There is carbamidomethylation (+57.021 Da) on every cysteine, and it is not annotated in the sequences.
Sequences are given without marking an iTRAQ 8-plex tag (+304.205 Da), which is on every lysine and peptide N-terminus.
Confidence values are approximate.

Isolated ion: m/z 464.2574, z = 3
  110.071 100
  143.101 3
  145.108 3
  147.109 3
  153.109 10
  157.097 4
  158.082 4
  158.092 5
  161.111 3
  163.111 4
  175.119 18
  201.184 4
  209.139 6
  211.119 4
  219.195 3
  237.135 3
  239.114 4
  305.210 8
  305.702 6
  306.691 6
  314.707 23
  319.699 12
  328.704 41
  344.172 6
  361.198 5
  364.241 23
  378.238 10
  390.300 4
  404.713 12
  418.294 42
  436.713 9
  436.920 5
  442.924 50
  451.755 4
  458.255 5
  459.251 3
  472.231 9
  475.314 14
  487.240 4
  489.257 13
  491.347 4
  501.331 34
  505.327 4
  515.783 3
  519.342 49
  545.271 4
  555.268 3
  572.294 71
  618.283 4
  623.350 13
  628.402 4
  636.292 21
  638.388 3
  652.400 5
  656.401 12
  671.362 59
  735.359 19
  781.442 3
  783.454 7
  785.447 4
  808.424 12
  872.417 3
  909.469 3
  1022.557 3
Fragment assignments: Imm-H 110.071; y1-17 158.092; y1 175.119; int. HV-28 209.139; int. TH-28 211.119; int. HV 237.135; int. TH 239.114; intact tag 305.210; b3-18(2+) 319.699; b3(2+) 328.704; y2-17 344.172; y2 361.198; b4(2+) 378.238; a1 390.300; y6-64(2+) 404.713; b1 418.294; y6(2+) 436.713; p-64(3+) 442.924; b5(2+) 451.755; p-18(3+) 458.255; y3-17 472.231; y7(2+) 487.240; y3 489.257; a2 491.347; b2-18 501.331; b6(2+) 515.783; b2 519.342; y4-64 572.294; y4-18 618.283; a3 628.402; y4 636.292; b3-18 638.388; b3 656.401; y5-64 671.362; y5 735.359; y6-64 808.424; y6 872.417; y7-64 909.469
Rank 1: LTHVM[+15.9949]QWR [99%]
Modified residues: oxidation on M5
Formula: C55[13C]7H99N18[15N]O15S
Theoretical neutral mass: 1389.7494 Da
Share of listed intensity explained: 80%
Bonds covered: 7 of 7
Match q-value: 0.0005
Source protein: CRAL-TRIO domain-containing protein (PTTT1_LOCUS11719, A0A8J9X0J1)
Species: Phaeodactylum tricornutum
Observed mass: 1389.750 Da

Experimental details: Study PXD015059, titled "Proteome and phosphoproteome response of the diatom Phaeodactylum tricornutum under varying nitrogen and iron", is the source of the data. Taxon: Phaeodactylum tricornutum. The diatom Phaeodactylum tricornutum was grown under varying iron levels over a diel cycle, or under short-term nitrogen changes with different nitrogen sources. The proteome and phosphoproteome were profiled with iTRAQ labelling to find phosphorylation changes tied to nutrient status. Sample conditions: material: cells. Proteolytic enzyme: trypsin. Note that the instrument was LTQ Orbitrap Velos.